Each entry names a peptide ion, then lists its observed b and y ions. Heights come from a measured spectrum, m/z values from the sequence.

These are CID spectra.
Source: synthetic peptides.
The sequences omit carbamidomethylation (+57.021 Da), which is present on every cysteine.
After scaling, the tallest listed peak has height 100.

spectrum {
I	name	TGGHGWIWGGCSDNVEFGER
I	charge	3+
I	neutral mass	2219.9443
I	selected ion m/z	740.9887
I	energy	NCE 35
792.836,100% b15^2
637.294,97% y5
709.342,68% b7
508.251,55% y4
756.812,48% y13^2
857.357,48% b16^2
585.251,44% b11^2
895.421,38% b8
930.892,35% b17^2
663.773,32% y12^2
686.280,32% b13^2
1052.464,28% y9
965.432,24% y8
1023.924,22% b19^2
361.183,20% y3
850.405,20% y7
628.767,14% b12^2
596.258,13% b6
635.262,13% y11^2
1009.464,12% b10
736.362,11% y6
952.442,11% b9
476.725,10% b9^2
606.751,10% y10^2
448.214,9% b8^2
959.402,9% b18^2
1269.516,8% y11
813.354,7% y14^2
526.736,6% y9^2
1169.495,6% b11
483.220,5% y8^2
505.236,5% b10^2
1212.495,5% y10
353.157,4% b4
425.706,4% y7^2
906.394,4% y15^2
934.905,4% y16^2
1326.538,4% y12
304.162,3% y2
355.174,3% b7^2
368.685,3% y6^2
410.178,3% b5
1003.434,3% y17^2
1256.527,3% b12
298.632,2% b6^2
254.629,1% y4^2
1031.945,1% y18^2
1060.456,1% y19^2
}

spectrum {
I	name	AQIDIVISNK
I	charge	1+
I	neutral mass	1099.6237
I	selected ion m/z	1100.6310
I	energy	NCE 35
640.366,100% b6
560.340,59% y5
461.272,55% y4
753.451,53% b7
673.424,51% y6
541.298,36% b5
788.451,33% y7
901.535,30% y8
954.525,18% b9
840.483,16% b8
428.214,13% b4
348.188,10% y3
313.187,7% b3
1029.594,4% y9
}

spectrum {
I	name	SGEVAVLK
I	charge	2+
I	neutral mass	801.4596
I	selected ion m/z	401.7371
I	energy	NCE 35
529.371,100% y5
658.413,75% y6
430.302,64% y4
260.197,48% y2
274.103,45% b3
145.061,32% b2
329.710,30% y6^2
373.172,27% b4
543.277,27% b6
656.361,23% b7
147.113,20% y1
359.265,20% y3
715.435,16% y7
444.209,14% b5
358.221,9% y7^2
215.655,5% y4^2
}

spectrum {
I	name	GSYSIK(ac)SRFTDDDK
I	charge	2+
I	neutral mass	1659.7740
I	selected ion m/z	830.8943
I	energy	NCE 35
1399.649,100% b12
1284.622,77% b11
1514.676,68% b13
377.167,55% y3
802.384,41% y13^2
983.443,40% y8
921.479,38% b8
1153.548,38% y9
740.310,34% y6
262.140,32% y2
577.278,29% y9^2
700.328,29% b12^2
1169.595,28% b10
758.868,27% y12^2
593.241,26% y5
678.346,26% b6
1068.547,24% b9
677.336,22% y11^2
642.815,19% b11^2
757.842,16% b13^2
395.156,13% b4
492.194,13% y4
633.820,13% y10^2
896.411,12% y7
1266.632,12% y10
1516.728,12% y12
508.240,11% b5
765.378,11% b7
534.777,7% b9^2
383.193,6% b7^2
461.243,5% b8^2
1353.664,5% y11
585.301,4% b10^2
308.124,1% b3
448.709,1% y7^2
}

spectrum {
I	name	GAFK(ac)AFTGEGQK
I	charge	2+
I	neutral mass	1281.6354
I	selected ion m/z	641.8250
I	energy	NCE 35
837.410,100% y8
766.373,87% y7
577.796,75% y10^2
518.257,57% y5
517.277,55% b5
619.305,47% y6
446.240,39% b4
664.345,30% b6
765.393,28% b7
1136.537,23% b11
951.457,22% b9
332.193,21% y3
504.743,21% b10^2
1007.516,14% y9
461.235,12% y4
1008.479,9% b10
822.414,8% b8
276.134,7% b3
568.772,4% b11^2
613.314,3% y11^2
275.171,2% y2
1154.584,2% y10
}